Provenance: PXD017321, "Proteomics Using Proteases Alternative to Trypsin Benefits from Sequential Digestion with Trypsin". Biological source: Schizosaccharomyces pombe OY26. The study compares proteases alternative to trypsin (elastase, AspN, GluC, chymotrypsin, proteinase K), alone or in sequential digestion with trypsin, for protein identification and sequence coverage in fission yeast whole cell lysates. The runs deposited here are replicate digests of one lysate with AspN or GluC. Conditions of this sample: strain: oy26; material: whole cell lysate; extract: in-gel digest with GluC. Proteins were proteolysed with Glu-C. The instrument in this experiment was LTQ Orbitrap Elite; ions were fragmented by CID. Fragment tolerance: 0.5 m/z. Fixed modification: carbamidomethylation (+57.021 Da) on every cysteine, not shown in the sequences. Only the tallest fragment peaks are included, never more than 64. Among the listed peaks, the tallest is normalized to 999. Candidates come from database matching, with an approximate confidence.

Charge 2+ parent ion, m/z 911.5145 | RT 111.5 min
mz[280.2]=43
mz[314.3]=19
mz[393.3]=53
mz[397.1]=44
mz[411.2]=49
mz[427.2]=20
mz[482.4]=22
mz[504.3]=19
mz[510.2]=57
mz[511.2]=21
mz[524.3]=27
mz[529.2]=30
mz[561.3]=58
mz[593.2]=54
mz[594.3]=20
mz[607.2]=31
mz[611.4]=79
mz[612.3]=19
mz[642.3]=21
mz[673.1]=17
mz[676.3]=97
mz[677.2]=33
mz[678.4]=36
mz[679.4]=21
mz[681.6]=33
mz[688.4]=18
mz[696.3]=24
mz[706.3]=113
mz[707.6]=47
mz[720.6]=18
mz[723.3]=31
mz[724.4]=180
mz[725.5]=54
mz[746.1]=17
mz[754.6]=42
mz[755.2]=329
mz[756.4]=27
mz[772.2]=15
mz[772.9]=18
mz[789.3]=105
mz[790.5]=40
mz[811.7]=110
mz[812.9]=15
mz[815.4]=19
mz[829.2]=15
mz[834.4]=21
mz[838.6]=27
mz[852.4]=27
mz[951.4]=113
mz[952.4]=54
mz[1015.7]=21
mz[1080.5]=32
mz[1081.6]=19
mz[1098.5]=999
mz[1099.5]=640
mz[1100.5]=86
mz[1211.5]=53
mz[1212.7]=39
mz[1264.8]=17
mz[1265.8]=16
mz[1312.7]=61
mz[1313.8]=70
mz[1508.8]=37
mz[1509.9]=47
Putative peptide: AELPVTIPVIIDGKEVE
Posterior probability: 99%
Formula: C83H140N18O27
Theoretical neutral mass: 1821.0135 Da
Matched intensity: 75%
Bonds covered: 10 of 16
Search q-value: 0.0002
Protein: Probable delta-1-pyrroline-5-carboxylate dehydrogenase (SPBC24C6.04, O74766)
Species: Schizosaccharomyces pombe
Precursor neutral mass: 1821.014 Da
Order not fixed by the main ion series: A1-E2, P8-I10, K14-E17
Interpreted peaks:
504.3: y4+
561.3: y5+
676.3: y6+
789.3: y7+
1098.5: y10+
1211.5: y11+
1312.7: y12+
1508.8: y14+
755.2: y14++
811.7: y15++
411.2: b4+
510.2: b5+
611.4: b6+
724.4: b7+
1080.5: y10-H2O+
393.3: b4-H2O+
593.2: b6-H2O+
1015.7: b10-H2O+
482.4: a5+
696.3: a7+
706.3: b7-H2O+ or y13++
511.2: b5+ 13C
612.3: b6+ 13C
677.2: y6+ 13C
725.5: b7+ 13C
790.5: y7+ 13C
1099.5: y10+ 13C
1212.7: y11+ 13C